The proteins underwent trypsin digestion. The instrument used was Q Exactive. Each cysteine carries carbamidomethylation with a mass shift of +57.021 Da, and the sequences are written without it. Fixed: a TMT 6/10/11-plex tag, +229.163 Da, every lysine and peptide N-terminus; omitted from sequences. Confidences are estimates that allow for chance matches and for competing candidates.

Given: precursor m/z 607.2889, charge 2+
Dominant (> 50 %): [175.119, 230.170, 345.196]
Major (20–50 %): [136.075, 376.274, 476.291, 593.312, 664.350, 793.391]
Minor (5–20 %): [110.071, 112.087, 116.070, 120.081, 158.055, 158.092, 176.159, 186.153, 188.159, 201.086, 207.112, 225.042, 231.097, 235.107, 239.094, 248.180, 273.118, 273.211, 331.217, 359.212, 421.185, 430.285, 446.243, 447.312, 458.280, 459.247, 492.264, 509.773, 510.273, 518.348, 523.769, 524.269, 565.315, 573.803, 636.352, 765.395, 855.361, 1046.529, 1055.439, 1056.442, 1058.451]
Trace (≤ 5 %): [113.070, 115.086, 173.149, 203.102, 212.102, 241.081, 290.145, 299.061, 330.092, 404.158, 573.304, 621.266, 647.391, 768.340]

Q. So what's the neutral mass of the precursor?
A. 1212.563 Da, calculated as (m/z − 1.00728) × 2.

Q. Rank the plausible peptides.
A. ESFAEMN(deam)R [99%]

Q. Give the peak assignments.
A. 175.119 is y1, 290.145 is y2, 421.185 is y3, 621.266 is y5, 768.340 is y6, 855.361 is y7, 359.212 is b1, 446.243 is b2, 593.312 is b3, 664.350 is b4, 793.391 is b5, 158.092 is y1-NH3, 273.118 is y2-NH3, 404.158 is y3-NH3, 331.217 is a1, 565.315 is a3, 636.352 is a4, 765.395 is a5, 112.087 is Imm-R-NH3, 120.081 is Imm-F, 230.170 is cleaved tag

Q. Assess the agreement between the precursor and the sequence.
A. The calculated m/z equals 607.2897; accordingly, the error equals -1.3 ppm.

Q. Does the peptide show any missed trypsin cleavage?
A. Zero missed sites.